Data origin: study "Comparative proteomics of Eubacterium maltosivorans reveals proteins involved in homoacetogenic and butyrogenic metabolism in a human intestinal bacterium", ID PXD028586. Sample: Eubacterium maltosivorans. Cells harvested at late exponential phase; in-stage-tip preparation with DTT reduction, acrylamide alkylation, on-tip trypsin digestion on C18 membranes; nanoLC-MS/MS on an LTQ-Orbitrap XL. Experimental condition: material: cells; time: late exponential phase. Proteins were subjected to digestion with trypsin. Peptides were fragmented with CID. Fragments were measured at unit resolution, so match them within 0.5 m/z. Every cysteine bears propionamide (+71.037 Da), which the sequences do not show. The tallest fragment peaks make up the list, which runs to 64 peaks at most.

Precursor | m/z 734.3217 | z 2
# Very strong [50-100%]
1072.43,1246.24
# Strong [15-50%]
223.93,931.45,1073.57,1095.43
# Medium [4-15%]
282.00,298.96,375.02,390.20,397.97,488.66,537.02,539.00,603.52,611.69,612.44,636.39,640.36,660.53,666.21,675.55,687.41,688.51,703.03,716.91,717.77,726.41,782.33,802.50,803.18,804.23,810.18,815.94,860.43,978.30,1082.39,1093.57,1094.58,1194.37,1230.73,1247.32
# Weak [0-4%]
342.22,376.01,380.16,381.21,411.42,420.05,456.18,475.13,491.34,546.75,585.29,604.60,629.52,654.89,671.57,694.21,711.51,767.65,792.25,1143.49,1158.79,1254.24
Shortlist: {"DMQYQDPVTNEK": "90%"}
Formula: C61H94N16O24S
Theoretical neutral mass: 1466.6348 Da
Share of listed intensity explained: 12%
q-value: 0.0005
Order not shown by the fragments: D1-M2, Y4-Q5, P7-V8, N10-K12
Ion assignments:
390.20 → y3 +NEK
491.34 → y4 +T
687.41 → y6 +PV
802.50 → y7 +D
1093.57 → y9 +YQ
611.69 → y10++ +Q
375.02 → b3 +DMQ
666.21 → b5 +YQ
860.43 → b7-H2O